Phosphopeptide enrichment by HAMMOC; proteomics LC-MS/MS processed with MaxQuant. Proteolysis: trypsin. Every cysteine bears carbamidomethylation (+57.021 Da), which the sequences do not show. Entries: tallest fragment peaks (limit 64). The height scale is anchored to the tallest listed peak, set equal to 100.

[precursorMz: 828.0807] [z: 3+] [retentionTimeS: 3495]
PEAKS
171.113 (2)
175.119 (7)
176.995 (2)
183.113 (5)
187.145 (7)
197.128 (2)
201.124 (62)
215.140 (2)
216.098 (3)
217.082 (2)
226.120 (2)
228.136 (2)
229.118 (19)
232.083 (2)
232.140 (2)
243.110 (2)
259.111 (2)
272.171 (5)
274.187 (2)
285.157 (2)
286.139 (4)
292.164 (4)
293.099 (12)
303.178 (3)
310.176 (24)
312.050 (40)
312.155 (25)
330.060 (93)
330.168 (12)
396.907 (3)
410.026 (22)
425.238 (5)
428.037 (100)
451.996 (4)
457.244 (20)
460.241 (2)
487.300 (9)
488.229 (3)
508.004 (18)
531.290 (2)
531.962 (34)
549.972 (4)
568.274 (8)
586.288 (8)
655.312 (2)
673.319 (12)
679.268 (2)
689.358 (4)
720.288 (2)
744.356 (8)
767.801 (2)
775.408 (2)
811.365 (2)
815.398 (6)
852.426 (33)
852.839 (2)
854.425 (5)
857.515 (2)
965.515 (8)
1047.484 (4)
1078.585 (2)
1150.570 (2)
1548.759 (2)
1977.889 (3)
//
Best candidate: SQGVDVVAYQNQDLIYSDLAAGR
ID confidence: probable, 90%
PTMs: none | Precursor mass error: +2.7 ppm | Explained intensity: 12% | Cleavages seen: 10 of 22 | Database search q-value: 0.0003 | Stretches of unproven order: S1-Q2, G3-V6, V7-D13, S17-D18, L19-A20
Identified fragments: y1 175.119 | b2 216.098 | y2 232.140 | y3 303.178 | y5 487.300 | y10-NH3 2+ 531.290 | b6-H2O 568.274 | b6 586.288 | y7 689.358 | y8 852.426 | y9 965.515 | y10 1078.585